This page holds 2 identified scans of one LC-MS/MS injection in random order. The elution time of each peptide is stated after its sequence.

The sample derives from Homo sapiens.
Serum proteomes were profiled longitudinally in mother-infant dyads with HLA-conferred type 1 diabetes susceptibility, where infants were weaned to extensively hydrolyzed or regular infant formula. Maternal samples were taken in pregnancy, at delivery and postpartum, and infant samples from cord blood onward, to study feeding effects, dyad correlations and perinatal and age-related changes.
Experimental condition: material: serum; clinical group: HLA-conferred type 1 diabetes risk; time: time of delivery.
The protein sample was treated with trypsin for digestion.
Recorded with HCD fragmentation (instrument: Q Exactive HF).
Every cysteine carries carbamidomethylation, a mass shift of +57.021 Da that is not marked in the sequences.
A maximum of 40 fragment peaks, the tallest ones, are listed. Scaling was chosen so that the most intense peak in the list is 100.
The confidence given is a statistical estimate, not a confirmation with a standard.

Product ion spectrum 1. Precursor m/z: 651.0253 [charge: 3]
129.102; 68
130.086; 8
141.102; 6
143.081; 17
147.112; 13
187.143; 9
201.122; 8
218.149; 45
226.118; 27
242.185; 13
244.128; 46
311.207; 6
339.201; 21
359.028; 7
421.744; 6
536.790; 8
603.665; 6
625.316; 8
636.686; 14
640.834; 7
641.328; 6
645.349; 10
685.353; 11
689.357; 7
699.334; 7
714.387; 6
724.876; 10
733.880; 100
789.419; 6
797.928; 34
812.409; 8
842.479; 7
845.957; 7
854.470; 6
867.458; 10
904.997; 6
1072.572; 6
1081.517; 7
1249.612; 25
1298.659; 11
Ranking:
  (carb)-VTIKPAPETEKRPQDAK, 0.90
Labelled peaks: y1 = 147.112; y2 = 218.149; y6 = 714.387; y7 = 842.479; y7++ = 421.744; y9 = 1072.572; y9++ = 536.790; y11 = 1298.659; y12++ = 685.353; y13++ = 733.880; y14++ = 797.928; y15++ = 854.470; y16++ = 904.997; y16+++ = 603.665; b1 = 143.081; b2 = 244.128; b15++ = 867.458; y1-H2O = 129.102; y1-NH3 = 130.086; y2-NH3 = 201.122; y11-H2O++ = 640.834; y11-NH3++ = 641.328; y13-H2O++ = 724.876; y14-NH3++ = 789.419; y15-NH3++ = 845.957; b2-H2O = 226.118; b3-H2O = 339.201; precursor-NH3+++ = 645.349; internal-IK = 242.185
Eluted at 14.4 min

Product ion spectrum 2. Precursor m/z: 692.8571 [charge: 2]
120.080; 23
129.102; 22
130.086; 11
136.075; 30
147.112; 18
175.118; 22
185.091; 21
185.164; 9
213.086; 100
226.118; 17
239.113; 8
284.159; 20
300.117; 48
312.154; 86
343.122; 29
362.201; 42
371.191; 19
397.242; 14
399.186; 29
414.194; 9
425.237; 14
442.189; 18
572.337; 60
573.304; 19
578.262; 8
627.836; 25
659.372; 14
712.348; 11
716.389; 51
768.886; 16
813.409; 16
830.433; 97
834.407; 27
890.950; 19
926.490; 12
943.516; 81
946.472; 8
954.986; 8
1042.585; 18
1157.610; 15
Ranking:
  (carb)-SPDVINGSPISQK, 0.85
  something unlisted, 0.15
Labelled peaks: y1 = 147.112; y3 = 362.201; y5 = 572.337; y6 = 659.372; y7 = 716.389; y8 = 830.433; y9 = 943.516; y10 = 1042.585; y11 = 1157.610; y12++ = 627.836; b3 = 343.122; b4 = 442.189; y1-H2O = 129.102; y1-NH3 = 130.086; y8-NH3 = 813.409; y9-NH3 = 926.490; a4 = 414.194; internal-SP = 185.091; internal-PD = 213.086; internal-PDV = 312.154; internal-PDVI = 425.237
Eluted at 28.2 min